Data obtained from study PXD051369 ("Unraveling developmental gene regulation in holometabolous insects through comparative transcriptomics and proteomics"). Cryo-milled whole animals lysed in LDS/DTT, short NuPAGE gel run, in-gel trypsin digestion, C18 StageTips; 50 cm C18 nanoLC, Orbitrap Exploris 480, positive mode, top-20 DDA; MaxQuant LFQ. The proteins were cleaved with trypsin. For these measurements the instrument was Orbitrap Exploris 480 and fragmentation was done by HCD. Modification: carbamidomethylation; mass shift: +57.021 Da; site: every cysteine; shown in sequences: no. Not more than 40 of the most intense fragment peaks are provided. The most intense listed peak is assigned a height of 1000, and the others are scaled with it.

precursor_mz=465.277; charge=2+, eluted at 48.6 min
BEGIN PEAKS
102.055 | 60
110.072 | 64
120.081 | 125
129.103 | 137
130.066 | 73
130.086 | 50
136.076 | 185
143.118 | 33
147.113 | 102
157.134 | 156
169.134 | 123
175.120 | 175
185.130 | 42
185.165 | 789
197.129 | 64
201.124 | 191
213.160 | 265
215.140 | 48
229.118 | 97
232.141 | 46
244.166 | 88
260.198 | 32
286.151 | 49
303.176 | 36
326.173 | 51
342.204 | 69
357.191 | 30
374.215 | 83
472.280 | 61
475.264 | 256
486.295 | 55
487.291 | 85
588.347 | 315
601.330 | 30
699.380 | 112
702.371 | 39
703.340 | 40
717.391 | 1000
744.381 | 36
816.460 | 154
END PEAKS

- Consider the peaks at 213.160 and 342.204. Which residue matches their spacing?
  The spacing of 129.044 matches glutamate (E), whose residue mass is 129.043.

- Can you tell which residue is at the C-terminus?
  R = arginine.

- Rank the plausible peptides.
  1) LVELTAQR, probability 99%

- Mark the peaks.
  [(102.055, "Imm-E"), (175.120, "y1"), (185.165, "a2"), (197.129, "internal LT-H2O"), (201.124, "internal VE-CO"), (213.160, "b2"), (215.140, "internal LT"), (229.118, "internal VE"), (286.151, "y2-NH3"), (303.176, "y2"), (342.204, "b3"), (357.191, "y3-NH3"), (374.215, "y3"), (475.264, "y4"), (588.347, "y5"), (699.380, "y6-H2O"), (717.391, "y6"), (816.460, "y7")]

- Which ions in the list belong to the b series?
  b2 and b3.

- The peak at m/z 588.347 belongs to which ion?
  The annotation at m/z 588.347 is y5, which stands for the last 5 residues (LTAQR), charge 1+.